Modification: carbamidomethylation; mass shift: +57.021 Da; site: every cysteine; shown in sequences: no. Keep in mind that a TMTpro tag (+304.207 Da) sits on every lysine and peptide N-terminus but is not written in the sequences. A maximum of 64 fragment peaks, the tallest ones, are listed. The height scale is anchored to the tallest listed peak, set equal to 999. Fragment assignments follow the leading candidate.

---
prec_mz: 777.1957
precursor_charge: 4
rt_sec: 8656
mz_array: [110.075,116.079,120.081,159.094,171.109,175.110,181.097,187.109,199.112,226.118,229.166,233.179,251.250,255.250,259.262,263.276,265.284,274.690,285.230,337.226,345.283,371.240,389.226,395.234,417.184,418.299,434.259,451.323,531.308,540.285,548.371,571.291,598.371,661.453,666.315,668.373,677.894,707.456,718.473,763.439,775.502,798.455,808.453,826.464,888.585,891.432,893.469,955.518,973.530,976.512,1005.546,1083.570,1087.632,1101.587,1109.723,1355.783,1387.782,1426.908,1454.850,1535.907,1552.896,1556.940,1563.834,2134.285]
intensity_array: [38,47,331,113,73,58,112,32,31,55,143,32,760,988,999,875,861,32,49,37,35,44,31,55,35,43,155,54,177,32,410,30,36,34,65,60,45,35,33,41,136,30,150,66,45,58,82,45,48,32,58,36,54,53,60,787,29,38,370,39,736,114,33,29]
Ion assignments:
451.323	y1 +K
548.371	y2 +P
274.690	y2^2
661.453	y3 +L
718.473	y4 +G
775.502	y5 +G
888.585	y6 +L
1426.908	y11
434.259	b1 +E
531.308	b2 +P
826.464	b5 +PPT
973.530	b6 +F
1101.587	b7 +Q
808.453	b5-H2O
955.518	b6-H2O
1083.570	b7-H2O
120.081	immonium F
Putative peptide: EPPPTFQPQPQQSPQLLLGGLPK
How sure: secure, 99%
Elemental formula: C131[13C]14H231N31[15N]4O39; Theoretical neutral mass: 3104.7520 Da; Bonds covered: 12 of 22; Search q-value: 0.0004; Order taken from the database: P3-T5, P8-Q12, S13-L17

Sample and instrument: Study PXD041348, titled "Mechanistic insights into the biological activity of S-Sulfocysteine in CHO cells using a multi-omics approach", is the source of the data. The material is from Cricetulus griseus. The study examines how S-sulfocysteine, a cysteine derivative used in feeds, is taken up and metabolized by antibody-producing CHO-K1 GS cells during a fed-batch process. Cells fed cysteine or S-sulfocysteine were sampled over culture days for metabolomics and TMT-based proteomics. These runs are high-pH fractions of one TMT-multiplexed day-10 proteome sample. Experimental condition: run type: fraction series; strain: CHO-K1 GS; material: cells; extract: tryptic peptides, high pH reversed-phase fraction; fraction: fraction 4. Peptides were produced with trypsin as the protease. The instrument in this experiment was timsTOF Pro.